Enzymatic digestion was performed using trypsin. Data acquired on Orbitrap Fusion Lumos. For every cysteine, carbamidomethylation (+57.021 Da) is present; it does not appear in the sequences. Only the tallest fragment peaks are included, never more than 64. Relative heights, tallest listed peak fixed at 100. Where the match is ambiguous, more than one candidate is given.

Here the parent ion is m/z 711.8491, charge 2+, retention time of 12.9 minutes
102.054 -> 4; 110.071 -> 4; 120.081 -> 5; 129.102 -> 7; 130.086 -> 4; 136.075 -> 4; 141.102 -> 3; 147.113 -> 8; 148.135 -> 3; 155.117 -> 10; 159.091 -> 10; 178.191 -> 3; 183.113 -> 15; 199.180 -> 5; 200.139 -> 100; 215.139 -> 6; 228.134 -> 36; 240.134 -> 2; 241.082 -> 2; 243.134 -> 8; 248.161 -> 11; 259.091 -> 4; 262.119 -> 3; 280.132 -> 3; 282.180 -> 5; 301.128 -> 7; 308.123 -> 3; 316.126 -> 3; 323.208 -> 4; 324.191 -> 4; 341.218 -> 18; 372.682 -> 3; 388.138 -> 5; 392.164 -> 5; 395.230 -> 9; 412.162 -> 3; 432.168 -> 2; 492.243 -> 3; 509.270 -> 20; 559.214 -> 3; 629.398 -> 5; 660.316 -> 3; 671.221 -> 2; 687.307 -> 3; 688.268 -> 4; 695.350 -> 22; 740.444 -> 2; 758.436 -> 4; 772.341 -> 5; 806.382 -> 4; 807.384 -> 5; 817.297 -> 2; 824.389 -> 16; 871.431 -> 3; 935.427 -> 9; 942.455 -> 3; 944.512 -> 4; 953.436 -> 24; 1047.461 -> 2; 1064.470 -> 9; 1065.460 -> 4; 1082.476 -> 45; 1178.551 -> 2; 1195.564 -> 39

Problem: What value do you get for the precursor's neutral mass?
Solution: 1421.684 Da, which is the difference m/z − 1.00728 multiplied by 2.

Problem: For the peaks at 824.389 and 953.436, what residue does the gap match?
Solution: A residue mass of 129.043, that of glutamate (E), matches the observed gap of 129.047.

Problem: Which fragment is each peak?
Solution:
mz,ion
147.113,y1
248.161,y2
395.230,y3
509.270,y4
695.350,y5
824.389,y6
953.436,y7
1082.476,y8
1195.564,y9
228.134,b2
341.218,b3
129.102,y1-18
130.086,y1-17
492.243,y4-17
806.382,y6-18
935.427,y7-18
1064.470,y8-18
1065.460,y8-17
323.208,b3-18
324.191,b3-17
200.139,a2
215.139,int LE-28
241.082,int EE-18
243.134,int LE
259.091,int EE
262.119,int NF
301.128,int WN
316.126,int EW
388.138,int EEE
559.214,int EEWN
102.054,imm(E)
120.081,imm(F)
159.091,imm(W)

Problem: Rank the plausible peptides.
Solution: {"NLLEEEWNFTK": "99%"}

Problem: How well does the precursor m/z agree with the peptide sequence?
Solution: Taking 711.8486 as the calculated m/z, the error equals +0.7 ppm.

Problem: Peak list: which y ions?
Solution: y1, y2, y3, y4, y5, y6, y7, y8 and y9.

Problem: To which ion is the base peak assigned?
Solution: The ion observed at m/z 200.139 is a2. It represents the first 2 residues (NL), charge 1+, minus CO.

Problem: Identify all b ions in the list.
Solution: b2 and b3.